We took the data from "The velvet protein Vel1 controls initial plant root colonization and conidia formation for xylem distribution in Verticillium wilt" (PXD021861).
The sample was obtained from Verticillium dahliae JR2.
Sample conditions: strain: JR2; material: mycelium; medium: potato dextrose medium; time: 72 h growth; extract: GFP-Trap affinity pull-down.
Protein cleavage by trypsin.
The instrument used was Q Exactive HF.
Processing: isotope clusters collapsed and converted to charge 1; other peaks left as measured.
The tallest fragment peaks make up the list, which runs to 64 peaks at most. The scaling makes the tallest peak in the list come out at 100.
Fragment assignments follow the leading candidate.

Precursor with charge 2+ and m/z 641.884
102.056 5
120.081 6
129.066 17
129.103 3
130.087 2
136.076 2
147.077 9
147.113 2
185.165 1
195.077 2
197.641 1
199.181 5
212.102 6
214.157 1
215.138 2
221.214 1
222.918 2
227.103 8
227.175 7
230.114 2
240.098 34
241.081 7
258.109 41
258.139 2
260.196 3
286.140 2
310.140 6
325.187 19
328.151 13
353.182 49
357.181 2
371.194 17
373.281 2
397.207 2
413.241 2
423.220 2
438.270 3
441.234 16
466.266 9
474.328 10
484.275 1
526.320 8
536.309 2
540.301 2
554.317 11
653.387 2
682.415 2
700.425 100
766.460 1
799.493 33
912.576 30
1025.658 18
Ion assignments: a1 (102.06); y1-H2O (129.10); y1-NH3 (130.09); y1 (147.11); internal-IL-CO (199.18); internal-TL (215.14); internal-PE (227.10); internal-IL (227.18); a2 (230.11); b2-H2O (240.10); b2-NH3 (241.08); b2 (258.11); y2 (260.20); internal-PET-H2O (310.14); internal-PET (328.15); b3-H2O (353.18); b3 (371.19); y3 (373.28); internal-PETL (441.23); b4-H2O (466.27); y4 (474.33); b4 (484.28); internal-PETLL (554.32); y6-H2O (682.42); y6 (700.43); y7 (799.49); y8 (912.58); y9 (1025.66)
Proposed sequence: EQILVPETLLK 99%
Modifications: none
Monoisotopic mass: 1281.7544 Da
Share of listed intensity explained: 82%
Bond coverage: 8 of 10
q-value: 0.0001